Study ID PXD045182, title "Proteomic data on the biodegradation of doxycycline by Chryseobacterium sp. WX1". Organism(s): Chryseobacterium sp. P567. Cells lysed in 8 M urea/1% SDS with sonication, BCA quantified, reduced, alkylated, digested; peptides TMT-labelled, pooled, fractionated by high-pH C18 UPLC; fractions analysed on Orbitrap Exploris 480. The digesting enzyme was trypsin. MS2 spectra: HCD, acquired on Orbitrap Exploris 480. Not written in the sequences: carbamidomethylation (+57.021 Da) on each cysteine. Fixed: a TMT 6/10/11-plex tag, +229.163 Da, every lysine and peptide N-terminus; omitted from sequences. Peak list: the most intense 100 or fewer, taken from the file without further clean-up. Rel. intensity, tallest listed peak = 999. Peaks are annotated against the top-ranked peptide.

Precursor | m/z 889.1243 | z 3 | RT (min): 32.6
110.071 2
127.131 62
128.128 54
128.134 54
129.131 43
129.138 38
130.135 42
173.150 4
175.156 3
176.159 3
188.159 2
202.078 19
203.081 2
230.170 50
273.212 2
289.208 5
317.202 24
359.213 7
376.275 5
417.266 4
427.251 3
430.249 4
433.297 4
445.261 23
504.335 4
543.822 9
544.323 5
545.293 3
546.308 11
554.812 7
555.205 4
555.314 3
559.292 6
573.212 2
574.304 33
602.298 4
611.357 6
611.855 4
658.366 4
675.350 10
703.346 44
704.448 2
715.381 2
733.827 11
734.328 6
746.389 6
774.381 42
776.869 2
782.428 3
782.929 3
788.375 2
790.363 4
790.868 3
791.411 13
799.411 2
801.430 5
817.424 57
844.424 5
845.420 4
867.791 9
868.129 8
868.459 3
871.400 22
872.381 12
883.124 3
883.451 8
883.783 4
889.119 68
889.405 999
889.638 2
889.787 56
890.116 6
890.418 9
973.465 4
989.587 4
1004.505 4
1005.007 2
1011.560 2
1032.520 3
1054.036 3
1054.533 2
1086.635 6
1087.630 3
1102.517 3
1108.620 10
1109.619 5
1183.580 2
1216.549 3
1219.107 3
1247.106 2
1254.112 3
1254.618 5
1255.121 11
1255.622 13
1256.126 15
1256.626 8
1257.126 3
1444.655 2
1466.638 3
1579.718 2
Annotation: 376.275 = y1 | 433.297 = y2 | 504.335 = y3 | 704.448 = y5 | 989.587 = y8 | 1086.635 = y9 | 543.822 = y9++ | 782.428 = y13++ | 1004.505 = y17++ | 1054.036 = y18++ | 430.249 = b2 | 559.292 = b3 | 658.366 = b4 | 715.381 = b5 | 844.424 = b6 | 973.465 = b7 | 1102.517 = b8 | 1216.549 = b9 | 1466.638 = b11 | 1579.718 = b12 | 273.212 = a1 | 883.124 = prec-H2O+++ | 883.451 = prec-NH3+++ | 889.119 = prec+++ | 230.170 = tag ion | 127.131 = tag reporter | 128.128 = tag reporter | 128.134 = tag reporter | 129.131 = tag reporter | 129.138 = tag reporter | 130.135 = tag reporter | 544.323 = y9++ iso1 | 782.929 = y13++ iso1 | 845.420 = b6 iso1 | 883.783 = prec-NH3+++ iso1 | 1005.007 = y17++ iso1 | 1054.533 = y18++ iso1 | 1087.630 = y9 iso1
Sequences that fit:
1. AEEVGEEENVELPPSTSLAGK + a sodium ion in place of a proton (+21.982 Da) (site open) (prob. 90%)
Precursor neutral mass: 2664.351 Da